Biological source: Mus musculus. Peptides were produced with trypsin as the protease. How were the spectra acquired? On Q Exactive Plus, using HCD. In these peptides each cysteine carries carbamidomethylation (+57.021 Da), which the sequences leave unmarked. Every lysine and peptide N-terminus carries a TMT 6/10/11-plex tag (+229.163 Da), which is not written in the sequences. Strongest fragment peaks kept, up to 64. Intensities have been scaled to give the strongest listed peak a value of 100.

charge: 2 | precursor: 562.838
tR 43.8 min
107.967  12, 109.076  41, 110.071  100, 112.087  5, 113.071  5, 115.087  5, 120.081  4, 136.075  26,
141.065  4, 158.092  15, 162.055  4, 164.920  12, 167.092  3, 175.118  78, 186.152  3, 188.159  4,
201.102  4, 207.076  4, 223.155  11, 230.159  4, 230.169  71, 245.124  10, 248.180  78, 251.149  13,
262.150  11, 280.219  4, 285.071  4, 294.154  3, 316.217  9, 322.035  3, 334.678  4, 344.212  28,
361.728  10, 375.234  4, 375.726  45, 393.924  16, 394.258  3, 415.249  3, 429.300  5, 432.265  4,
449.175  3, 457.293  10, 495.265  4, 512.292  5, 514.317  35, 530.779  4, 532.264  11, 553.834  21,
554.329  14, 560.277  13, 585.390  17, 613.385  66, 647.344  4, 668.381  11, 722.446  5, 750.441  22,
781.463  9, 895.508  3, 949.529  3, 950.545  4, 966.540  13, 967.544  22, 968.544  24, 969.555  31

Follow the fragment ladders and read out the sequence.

Precursor m/z 562.838 at 2+ works out to 1123.661 Da neutral mass.

y series read C-terminus first; origin at water plus a proton (19.018):
y1 175.118: +156.100 = R
y2 262.150: +87.032 = S
y3 375.234: +113.084 = L/I
y4 512.292: +137.058 = H
y ion 668.381: +156.089 = a mass that would fit R, or G + V
y ion 781.463: +113.082 = L/I
Intact peptide (MH+) less the final y ion: 343.21 = N with the terminal +229.16

b series read N-terminus first; origin at a proton (1.007):
b1 344.212: +343.205 = N with the terminal +229.16
b2 457.293: +113.081 = L/I
b3 514.317: +57.024 = G
b4 613.385: +99.068 = V
b5 750.441: +137.056 = H
How far from the last b ion to MH+ minus water? 356.22 = an unread stretch

The peptide NLGVHISR is the match, with a theoretical mass of 1123.666 Da. Note that the steps do not separate L from I.

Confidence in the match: very strong
Identified fragments: immonium H at 110.07; y1 at 175.12; whole tag at 230.17; b4 at 613.39; b5(2+) at 375.73; b3 at 514.32; b1 at 344.21; b5 at 750.44; precursor-H2O(2+) at 553.83; a4 at 585.39; y1-NH3 at 158.09; precursor-NH3(2+) at 554.33; internal HI at 251.15; y6 at 668.38; internal HI-CO at 223.16; y2 at 262.15; y2-NH3 at 245.12; b2 at 457.29; a1 at 316.22; y7 at 781.46; immonium R-NH3 at 112.09; a5 at 722.45; y4 at 512.29; a2 at 429.30; y3 at 375.23; y4-NH3 at 495.27; b6(2+) at 432.27; internal GVH at 294.15